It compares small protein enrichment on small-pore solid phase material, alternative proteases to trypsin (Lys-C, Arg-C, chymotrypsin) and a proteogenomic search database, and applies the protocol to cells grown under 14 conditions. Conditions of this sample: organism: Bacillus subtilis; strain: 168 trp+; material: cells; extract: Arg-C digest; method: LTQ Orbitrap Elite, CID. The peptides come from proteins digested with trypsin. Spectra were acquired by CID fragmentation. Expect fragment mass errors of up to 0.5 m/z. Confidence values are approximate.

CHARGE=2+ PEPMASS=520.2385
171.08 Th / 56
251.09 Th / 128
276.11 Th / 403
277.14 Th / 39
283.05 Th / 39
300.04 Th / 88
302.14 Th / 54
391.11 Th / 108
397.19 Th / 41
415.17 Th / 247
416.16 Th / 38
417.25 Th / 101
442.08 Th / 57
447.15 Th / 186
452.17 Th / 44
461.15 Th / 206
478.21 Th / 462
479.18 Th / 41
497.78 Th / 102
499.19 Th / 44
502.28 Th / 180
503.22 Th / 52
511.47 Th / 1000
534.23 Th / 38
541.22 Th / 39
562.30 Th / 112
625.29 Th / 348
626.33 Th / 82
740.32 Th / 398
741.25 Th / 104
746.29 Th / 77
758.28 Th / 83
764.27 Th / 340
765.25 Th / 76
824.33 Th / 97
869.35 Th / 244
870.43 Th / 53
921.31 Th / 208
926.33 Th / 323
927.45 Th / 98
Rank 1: LGEDFSDTR 0.99
Mods: none | Molecular formula: C43H66N12O18 | Monoisotopic mass: 1038.4618 Da | Backbone bonds with an ion: 7 of 8 | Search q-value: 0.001 | Observed mass: 1038.462 Da
Marked peaks:
171.08 → b2
276.11 → y2
300.04 → b3
391.11 → y3
397.19 → b4-H2O
415.17 → b4
416.16 → b4 iso1
461.15 → y4-NH3
478.21 → y4
479.18 → y4 iso1
511.47 → precursor-H2O^2+
534.23 → a5
562.30 → b5
625.29 → y5
626.33 → y5 iso1
740.32 → y6
741.25 → y6 iso1
746.29 → b7-H2O
764.27 → b7
765.25 → b7 iso1
869.35 → y7
870.43 → y7 iso1
926.33 → y8
927.45 → y8 iso1